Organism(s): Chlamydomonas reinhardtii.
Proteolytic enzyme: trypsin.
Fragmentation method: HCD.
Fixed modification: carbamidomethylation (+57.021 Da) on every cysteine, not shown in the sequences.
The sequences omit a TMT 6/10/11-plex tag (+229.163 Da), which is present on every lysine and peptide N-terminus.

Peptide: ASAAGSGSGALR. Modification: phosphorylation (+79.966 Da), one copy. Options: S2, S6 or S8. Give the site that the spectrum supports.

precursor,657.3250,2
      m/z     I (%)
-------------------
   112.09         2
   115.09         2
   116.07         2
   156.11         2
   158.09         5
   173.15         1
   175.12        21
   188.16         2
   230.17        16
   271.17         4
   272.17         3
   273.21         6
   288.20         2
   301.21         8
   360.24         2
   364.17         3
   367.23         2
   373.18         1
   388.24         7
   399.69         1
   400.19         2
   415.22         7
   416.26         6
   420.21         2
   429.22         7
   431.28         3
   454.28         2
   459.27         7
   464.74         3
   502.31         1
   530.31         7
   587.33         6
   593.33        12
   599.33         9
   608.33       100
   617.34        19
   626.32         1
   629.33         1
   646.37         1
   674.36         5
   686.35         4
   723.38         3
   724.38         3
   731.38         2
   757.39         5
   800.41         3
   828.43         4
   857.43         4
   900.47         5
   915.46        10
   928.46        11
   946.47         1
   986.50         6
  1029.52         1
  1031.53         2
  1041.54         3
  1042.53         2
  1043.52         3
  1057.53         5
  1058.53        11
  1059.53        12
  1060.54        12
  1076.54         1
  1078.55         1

The modification is on S8: ASAAGSGS[+79.9663]GALR. The signal assigned to b6+ at 674.36 and b7+ at 731.38 is compatible with S8 and not with S6. S8, not S2, is consistent with b2+ at 388.24, b3+ at 459.27 and b4+ at 530.31.

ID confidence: 0.98
Annotation: 608.33 [precursor-H3PO4++]; 175.12 [y1+]; 230.17 [intact tag]; 928.46 [b10-H3PO4+]; 915.46 [y11-H3PO4+]; 301.21 [b1+]; 530.31 [b4+]; 459.27 [b3+]; 388.24 [b2+]; 273.21 [a1+]; 416.26 [y4+]; 587.33 [b5+]; 757.39 [y9-H3PO4+]; 158.09 [y1-NH3+]; 674.36 [b6+]; 828.43 [y10-H3PO4+]; 271.17 [y2-NH3+]; 857.43 [b9-H3PO4+]; 686.35 [y8-H3PO4+]; 431.28 [a3+]; 1041.54 [b11-H3PO4+]; 800.41 [b8-H3PO4+]; 288.20 [y2+]; 731.38 [b7+]; 360.24 [a2+]; 112.09 [imm R-NH3]; 646.37 [a6+]; 629.33 [y7-H3PO4+]; 502.31 [a4+]